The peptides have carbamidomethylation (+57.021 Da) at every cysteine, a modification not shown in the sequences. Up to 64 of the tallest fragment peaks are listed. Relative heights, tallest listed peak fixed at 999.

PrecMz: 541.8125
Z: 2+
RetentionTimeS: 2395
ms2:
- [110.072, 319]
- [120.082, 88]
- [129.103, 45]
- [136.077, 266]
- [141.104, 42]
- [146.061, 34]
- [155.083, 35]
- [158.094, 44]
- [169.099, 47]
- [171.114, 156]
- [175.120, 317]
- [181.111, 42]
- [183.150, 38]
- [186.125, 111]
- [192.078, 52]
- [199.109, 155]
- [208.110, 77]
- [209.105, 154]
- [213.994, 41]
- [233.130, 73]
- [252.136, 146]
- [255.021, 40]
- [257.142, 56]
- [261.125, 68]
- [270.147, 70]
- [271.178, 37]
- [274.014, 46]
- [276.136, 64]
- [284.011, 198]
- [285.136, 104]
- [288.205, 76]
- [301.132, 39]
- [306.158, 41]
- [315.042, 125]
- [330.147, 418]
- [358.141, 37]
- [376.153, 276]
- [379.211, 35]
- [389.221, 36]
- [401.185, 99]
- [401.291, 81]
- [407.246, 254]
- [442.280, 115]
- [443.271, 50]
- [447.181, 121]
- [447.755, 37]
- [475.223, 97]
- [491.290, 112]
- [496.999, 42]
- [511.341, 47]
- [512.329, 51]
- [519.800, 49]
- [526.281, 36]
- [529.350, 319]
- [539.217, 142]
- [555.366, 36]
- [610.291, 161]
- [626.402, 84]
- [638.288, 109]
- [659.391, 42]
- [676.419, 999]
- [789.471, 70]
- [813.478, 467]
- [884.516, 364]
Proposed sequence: TPAHFQLLR - confident, 99%
Share of listed intensity explained: 59%
Backbone bonds with an ion: 8 of 8
Organism: Homo sapiens
Order not fixed by the main ion series: none
Ion assignments:
175.120: y1
288.205: y2
401.291: y3
529.350: y4
676.419: y5
813.478: y6
407.246: y6(2+)
884.516: y7
491.290: y8(2+)
199.109: b2
270.147: b3
158.094: y1-17
271.178: y2-17
511.341: y4-18
659.391: y5-17
252.136: b3-18
171.114: a2
141.104: int(PA-28)
169.099: int(PA)
181.111: int(AH-28)
209.105: int(AH)
257.142: int(HF-28)
276.136: int(FQ)
285.136: int(HF)
306.158: int(PAH)
389.221: int(FQL)
526.281: int(HFQL)
110.072: immonium H
120.082: immonium F

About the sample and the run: The sample material stems from Homo sapiens. Dissociation method: HCD.